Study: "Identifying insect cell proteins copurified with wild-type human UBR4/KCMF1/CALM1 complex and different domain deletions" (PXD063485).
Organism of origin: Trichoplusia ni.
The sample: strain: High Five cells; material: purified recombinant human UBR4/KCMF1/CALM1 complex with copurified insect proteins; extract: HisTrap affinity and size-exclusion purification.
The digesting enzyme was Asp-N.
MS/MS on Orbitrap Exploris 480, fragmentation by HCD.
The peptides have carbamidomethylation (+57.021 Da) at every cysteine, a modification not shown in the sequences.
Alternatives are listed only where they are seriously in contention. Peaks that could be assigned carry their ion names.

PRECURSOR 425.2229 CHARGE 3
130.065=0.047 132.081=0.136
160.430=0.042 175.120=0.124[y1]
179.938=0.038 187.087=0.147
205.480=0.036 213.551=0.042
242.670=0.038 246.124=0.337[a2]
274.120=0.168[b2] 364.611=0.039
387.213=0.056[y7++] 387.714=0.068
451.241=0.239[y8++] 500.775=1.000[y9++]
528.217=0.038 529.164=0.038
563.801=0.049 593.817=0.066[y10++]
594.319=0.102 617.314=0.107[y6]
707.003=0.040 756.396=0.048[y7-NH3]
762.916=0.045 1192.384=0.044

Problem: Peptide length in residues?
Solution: The peptide is 11 residues long.

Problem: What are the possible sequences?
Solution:
1. SWVQRGGWAAR, 99%

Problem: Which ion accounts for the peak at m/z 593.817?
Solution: Ion y10++ is the peak at m/z 593.817: the last 10 residues (WVQRGGWAAR), charge 2+.

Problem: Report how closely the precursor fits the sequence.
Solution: The error is -0.6 ppm relative to the theoretical m/z of 425.2231.

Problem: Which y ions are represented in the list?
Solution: y1, y6, y7, y8, y9 and y10.

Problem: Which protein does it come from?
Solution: Rac GTPase-activating protein 1-like (LOC113498709, A0A7E5W1X3), residues 182 to 192.